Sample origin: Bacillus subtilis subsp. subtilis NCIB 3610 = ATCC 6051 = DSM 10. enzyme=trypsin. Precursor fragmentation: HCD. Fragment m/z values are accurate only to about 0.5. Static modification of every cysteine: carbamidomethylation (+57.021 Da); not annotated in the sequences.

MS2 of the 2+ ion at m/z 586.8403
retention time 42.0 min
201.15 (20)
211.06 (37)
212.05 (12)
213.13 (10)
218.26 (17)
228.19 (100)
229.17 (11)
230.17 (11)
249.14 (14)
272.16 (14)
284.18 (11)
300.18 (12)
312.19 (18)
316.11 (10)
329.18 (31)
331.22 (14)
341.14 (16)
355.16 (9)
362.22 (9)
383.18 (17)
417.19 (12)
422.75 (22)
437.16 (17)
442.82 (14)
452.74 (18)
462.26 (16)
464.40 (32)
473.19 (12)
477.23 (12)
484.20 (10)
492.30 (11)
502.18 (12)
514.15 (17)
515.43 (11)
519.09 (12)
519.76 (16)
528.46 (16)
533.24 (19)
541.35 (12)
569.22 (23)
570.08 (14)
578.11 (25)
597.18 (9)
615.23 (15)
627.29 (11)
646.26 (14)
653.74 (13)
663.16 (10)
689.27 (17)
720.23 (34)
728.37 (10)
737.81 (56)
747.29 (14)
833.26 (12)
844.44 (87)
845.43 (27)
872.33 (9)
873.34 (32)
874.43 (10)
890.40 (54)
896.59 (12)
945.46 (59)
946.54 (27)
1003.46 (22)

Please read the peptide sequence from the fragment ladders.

The 2+ precursor at m/z 586.8403 corresponds to a neutral mass of 1171.666 Da.

y ions read from the C-terminal end; the starting point is water plus a proton (19.018):
y2 218.26: +199.24 = a gap that could be A + K/Q
y3 331.22: +112.96 = L/I
y4 462.26: +131.04 = M
y5 533.24: +70.98 = A
y6 646.26: +113.02 = L/I
y7 747.29: +101.03 = T
y8 844.44: +97.15 = P
y9 945.46: +101.02 = T
What is left from the last y ion to MH+: 227.21 = a gap that could be A + R, or K/Q + V, or L/I + N

Here is the b series, read from the N-terminus and starting from a proton (1.007):
b2 228.19: +227.18 = a gap that could be A + R, or K/Q + V, or L/I + N
b3 329.18: +100.99 = T

Result: (227.18 Da)TPTLAML(199.24 Da), incomplete where a mass is shown. Read L as L or I.

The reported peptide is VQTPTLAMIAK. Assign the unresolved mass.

- VQ: calculated 227.127, observed 227.18
- AK: calculated 199.132, observed 199.24
Peptide mass: 1171.663 Da (calculated).

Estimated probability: 0.99
Annotated peaks: {"211.06": "b2-17", "218.26": "y2", "228.19": "b2", "312.19": "b3-17", "329.18": "b3", "331.22": "y3", "422.75": "y8^2", "462.26": "y4", "533.24": "y5", "578.11": "parent-18^2", "646.26": "y6", "747.29": "y7", "844.44": "y8", "845.43": "y8 iso1", "945.46": "y9", "946.54": "y9 iso1"}